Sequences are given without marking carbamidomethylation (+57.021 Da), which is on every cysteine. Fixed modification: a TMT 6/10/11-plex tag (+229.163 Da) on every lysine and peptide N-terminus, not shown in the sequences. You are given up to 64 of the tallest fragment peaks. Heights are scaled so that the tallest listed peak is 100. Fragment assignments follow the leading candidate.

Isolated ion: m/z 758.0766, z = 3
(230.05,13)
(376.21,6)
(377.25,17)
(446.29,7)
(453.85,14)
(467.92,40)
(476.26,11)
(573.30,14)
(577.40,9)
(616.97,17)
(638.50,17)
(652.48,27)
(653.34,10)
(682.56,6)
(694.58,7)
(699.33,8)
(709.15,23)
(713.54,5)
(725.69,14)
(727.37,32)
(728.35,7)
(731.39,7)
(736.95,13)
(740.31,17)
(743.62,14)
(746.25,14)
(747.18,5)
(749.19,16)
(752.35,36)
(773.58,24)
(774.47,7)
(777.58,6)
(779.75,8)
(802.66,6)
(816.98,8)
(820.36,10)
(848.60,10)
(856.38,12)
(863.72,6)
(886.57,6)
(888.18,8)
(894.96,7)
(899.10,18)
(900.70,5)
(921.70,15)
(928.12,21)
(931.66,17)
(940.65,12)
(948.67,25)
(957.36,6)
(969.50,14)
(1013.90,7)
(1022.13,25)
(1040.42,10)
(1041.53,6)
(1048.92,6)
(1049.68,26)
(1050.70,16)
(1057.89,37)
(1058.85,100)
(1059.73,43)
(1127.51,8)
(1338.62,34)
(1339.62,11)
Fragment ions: 376.21 (y3-NH3+), 377.25 (b1+), 467.92 (b4++), 476.26 (b2+), 573.30 (b6++), 577.40 (b3+), 616.97 (b7++), 652.48 (b8++), 709.15 (b9++), 727.37 (y6+), 728.35 (y6+ 13C), 752.35 (p-H2O+++), 773.58 (b10++), 816.98 (b11++), 848.60 (y13++), 856.38 (y7+), 888.18 (b12-H2O++), 899.10 (y14++), 931.66 (b13-H2O++), 940.65 (b13++), 948.67 (y15++), 969.50 (y8+), 1040.42 (y9+), 1041.53 (y9+ 13C), 1049.68 (b15++), 1127.51 (y10+), 1338.62 (y12+), 1339.62 (y12+ 13C)
Best match: FVTKPNSALESCSFAR, 0.99
Modifications: only the fixed ones | Theoretical neutral mass: 2271.2087 Da | Precursor mass error: -0.3 ppm | Intensity explained: 48% | Source protein: Ran GTPase-activating protein 1 (RANGAP1, P46060) | Protein positions: 562-577 | Precursor neutral mass: 2271.208 Da

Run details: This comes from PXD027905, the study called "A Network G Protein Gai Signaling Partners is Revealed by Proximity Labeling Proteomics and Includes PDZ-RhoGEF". This sample is of Homo sapiens origin. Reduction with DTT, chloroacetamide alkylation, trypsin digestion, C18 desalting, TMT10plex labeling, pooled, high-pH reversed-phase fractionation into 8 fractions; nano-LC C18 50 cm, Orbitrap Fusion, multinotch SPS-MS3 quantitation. Proteins were cut into peptides with trypsin. Spectra were acquired by CID fragmentation; the instrument was Orbitrap Fusion. MS2 resolution: low (0.5 m/z tolerance).